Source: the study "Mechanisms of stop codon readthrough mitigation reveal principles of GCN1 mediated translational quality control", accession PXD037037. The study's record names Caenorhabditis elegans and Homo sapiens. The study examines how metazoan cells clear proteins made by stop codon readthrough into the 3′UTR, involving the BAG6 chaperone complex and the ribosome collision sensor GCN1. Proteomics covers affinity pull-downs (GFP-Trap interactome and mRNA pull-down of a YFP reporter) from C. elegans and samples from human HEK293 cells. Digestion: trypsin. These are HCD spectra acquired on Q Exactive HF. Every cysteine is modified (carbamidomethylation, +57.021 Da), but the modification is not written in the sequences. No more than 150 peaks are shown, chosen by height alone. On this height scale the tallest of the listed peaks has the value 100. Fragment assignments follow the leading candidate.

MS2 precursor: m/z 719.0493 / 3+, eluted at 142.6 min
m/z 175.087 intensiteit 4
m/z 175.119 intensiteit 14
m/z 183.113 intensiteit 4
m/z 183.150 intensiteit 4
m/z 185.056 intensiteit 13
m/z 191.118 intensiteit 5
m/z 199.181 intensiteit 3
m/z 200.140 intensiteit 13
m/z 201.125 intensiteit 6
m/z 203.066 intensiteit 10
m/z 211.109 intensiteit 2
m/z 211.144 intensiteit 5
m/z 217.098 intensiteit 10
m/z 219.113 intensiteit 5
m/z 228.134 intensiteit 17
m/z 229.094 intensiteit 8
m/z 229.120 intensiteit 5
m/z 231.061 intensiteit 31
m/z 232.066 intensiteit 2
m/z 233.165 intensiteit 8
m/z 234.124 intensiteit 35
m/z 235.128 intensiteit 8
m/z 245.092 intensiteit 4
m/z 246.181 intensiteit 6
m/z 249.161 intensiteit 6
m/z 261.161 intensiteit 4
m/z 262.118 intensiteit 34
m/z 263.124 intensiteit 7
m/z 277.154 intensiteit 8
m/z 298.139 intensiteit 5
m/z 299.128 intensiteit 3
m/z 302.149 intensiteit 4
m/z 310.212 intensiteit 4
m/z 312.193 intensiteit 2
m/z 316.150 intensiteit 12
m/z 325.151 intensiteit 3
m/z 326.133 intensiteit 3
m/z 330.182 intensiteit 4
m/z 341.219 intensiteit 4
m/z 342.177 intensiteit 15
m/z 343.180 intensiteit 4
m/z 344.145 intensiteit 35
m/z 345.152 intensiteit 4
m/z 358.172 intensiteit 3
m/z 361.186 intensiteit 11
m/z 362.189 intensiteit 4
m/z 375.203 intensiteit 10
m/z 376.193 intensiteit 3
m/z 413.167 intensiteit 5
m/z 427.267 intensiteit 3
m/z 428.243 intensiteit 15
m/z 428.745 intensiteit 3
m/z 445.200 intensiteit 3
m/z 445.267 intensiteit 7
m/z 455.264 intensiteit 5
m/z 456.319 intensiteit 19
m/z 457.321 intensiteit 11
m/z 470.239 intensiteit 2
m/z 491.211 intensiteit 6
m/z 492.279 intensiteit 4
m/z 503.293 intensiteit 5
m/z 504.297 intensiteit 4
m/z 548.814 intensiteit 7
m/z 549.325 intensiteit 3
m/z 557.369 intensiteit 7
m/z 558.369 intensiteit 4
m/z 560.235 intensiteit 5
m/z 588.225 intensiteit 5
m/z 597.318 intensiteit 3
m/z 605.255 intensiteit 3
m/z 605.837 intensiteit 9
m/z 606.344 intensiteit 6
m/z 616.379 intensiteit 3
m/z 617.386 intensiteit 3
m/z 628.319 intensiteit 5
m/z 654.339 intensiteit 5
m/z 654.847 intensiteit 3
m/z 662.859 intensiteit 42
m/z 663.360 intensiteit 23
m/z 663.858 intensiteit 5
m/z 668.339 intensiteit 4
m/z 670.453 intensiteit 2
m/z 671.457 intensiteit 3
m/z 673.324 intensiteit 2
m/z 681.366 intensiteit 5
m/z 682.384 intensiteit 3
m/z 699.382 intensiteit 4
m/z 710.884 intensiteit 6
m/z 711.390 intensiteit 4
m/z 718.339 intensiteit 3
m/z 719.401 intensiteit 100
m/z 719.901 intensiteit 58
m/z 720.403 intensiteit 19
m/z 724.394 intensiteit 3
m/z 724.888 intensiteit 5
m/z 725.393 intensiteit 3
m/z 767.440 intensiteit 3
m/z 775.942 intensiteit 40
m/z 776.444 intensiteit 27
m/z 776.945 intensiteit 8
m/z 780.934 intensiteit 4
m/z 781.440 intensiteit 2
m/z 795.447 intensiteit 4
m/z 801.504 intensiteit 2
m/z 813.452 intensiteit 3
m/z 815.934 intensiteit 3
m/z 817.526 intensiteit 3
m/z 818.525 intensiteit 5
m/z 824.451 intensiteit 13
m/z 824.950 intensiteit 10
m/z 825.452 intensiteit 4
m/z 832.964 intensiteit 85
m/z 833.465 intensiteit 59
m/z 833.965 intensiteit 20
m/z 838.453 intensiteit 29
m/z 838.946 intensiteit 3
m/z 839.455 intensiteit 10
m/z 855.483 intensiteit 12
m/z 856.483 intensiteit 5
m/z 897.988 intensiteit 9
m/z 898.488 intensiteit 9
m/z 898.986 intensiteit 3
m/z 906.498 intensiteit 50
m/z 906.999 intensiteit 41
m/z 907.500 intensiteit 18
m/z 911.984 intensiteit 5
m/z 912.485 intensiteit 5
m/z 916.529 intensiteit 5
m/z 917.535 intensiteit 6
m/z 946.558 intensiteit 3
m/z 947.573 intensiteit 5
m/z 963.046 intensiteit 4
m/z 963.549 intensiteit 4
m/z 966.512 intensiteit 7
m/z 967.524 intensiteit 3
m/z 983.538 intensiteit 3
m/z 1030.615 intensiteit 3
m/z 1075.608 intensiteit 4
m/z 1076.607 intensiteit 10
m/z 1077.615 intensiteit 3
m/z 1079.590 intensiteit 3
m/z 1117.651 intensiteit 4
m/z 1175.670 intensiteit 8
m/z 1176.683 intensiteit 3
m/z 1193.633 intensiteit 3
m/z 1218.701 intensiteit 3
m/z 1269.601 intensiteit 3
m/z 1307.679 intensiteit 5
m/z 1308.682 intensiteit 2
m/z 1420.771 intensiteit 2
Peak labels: 175.12 y1 +R; 445.27 y3 +NR; 855.48 y7; 428.24 y7^2; 983.54 y8 +Q; 492.28 y8^2; 548.81 y9^2 +L; 605.84 y10^2 +N; 662.86 y11^2 +N; 775.94 y13^2 +II; 832.96 y14^2 +N; 906.50 y15^2 +F; 963.05 y16^2 +L; 231.06 b2 +DD; 344.15 b3 +L; 491.21 b4 +F; 605.26 b5 +N; 628.32 y5-17; 838.45 y7-17; 966.51 y8-17; 1079.59 y9-17; 1193.63 y10-17; 597.32 y10-17^2; 1307.68 y11-17; 654.34 y11-17^2; 1420.77 y12-17; 710.88 y12-17^2; 824.45 y14-17^2; 897.99 y15-17^2; 326.13 b3-18; 588.23 b5-17; 203.07 a2; 316.15 a3; 183.15 int. PI-28; 200.14 int. NI-28; 201.13 int. DL-28; 211.14 int. PI; 228.13 int. NI; 229.09 int. NN; 229.12 int. DL; 233.17 int. LF-28; 234.12 int. FN-28; 261.16 int. LF; 262.12 int. FN; 341.22 int. NII; 342.18 int. INN; 375.20 int. LFN; 455.26 int. NIIN; 470.24 int. NNLQ; 681.37 int. PIAENR; 232.07 b2 iso1; 235.13 int. FN-28 iso1; 263.12 int. FN iso1; 343.18 int. INN iso1; 428.75 y7^2 iso1; 606.34 y10^2 iso1; 663.36 y11^2 iso1; 663.86 y11^2 iso2; 711.39 y12-17^2 iso1; 776.44 y13^2 iso1; 776.95 y13^2 iso2; 824.95 y14-17^2 iso1; 825.45 y14-17^2 iso2; 833.47 y14^2 iso1; 833.97 y14^2 iso2; 839.46 y7-17 iso1; 856.48 y7 iso1; 898.49 y15-17^2 iso1; 898.99 y15-17^2 iso2; 907.00 y15^2 iso1; 907.50 y15^2 iso2; 963.55 y16^2 iso1; 1308.68 y11-17 iso1
Candidate peptides:
#1 DDLFNIINNLQPIAENRR (0.99)
PTMs: none
Precursor neutral mass: 2154.126 Da
Order taken from the database: P12-E15, N16-R17